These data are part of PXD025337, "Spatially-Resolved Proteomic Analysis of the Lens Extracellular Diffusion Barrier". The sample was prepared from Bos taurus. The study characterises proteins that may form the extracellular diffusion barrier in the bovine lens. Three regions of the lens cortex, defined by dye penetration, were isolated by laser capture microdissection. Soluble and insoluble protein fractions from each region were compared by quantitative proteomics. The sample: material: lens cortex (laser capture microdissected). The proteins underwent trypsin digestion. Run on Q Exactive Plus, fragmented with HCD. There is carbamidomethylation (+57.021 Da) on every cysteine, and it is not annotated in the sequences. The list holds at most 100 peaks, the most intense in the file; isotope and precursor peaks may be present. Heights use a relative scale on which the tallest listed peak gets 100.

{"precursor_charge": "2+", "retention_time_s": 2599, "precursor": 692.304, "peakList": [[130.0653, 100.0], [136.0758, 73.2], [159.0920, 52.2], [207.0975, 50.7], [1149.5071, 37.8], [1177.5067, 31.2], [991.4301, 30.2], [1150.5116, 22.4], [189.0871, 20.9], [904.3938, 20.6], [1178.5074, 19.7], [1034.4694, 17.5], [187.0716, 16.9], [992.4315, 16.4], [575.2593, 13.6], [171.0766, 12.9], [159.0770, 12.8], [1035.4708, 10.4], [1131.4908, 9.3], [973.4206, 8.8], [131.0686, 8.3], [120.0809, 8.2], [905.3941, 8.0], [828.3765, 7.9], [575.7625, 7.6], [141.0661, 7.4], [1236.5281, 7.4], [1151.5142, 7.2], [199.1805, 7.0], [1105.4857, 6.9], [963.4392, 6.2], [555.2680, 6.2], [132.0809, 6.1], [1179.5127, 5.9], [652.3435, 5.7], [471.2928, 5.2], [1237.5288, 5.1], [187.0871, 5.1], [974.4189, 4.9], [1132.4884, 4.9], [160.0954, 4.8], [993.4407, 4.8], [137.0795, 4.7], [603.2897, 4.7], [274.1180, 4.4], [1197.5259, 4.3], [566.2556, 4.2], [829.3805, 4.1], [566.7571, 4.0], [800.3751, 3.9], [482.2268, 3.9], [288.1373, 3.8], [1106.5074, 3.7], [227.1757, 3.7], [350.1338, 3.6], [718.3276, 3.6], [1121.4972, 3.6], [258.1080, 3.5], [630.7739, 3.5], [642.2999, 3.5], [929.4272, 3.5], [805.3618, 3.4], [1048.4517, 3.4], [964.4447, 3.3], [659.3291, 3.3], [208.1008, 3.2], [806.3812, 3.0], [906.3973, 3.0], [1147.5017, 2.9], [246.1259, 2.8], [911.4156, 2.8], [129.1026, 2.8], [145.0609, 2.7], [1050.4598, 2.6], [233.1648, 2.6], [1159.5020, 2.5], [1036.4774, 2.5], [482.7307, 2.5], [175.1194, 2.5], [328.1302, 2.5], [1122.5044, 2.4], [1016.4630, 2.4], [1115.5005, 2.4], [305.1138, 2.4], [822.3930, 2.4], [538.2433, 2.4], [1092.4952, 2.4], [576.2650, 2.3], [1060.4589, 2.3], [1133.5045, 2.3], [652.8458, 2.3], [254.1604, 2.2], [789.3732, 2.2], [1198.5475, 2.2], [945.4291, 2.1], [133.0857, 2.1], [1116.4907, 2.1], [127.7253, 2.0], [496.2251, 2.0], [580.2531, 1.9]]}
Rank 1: GEYPRWDSWTS, 99%
Modifications: none | Elemental formula: C63H82N16O20 | Intensity explained: 61% | Cleavages seen: 7 of 10 | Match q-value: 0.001 | Precursor neutral mass: 1382.593 Da | Termini: one end was not made by the enzyme
Fragment matches:
imm Y: 136.08
imm Y M+1: 137.08
a2: 159.08
imm W: 159.09
imm W M+1: 160.10
b2: 187.07
y2-H2O: 189.09
y2: 207.10
y2 M+1: 208.10
internal SW-CO: 246.13
internal PR: 254.16
internal SW: 274.12
b3: 350.13
internal PRWD: 555.27
b9-H2O++: 580.25
b5: 603.29
b10-H2O++: 630.77
internal PRWDS: 642.30
b6: 789.37
internal PRWDSW: 828.38
internal PRWDSW M+1: 829.38
b7: 904.39
b7 M+1: 905.39
b7 M+2: 906.40
b8-H2O: 973.42
b8-H2O M+1: 974.42
b8: 991.43
b8 M+1: 992.43
b8 M+2: 993.44
y8-H2O: 1016.46
y8: 1034.47
y8 M+1: 1035.47
y8 M+2: 1036.48
a9: 1149.51
a9 M+1: 1150.51
a9 M+2: 1151.51
b9-H2O: 1159.50
b9: 1177.51
b9 M+1: 1178.51
b9 M+2: 1179.51
y9: 1197.53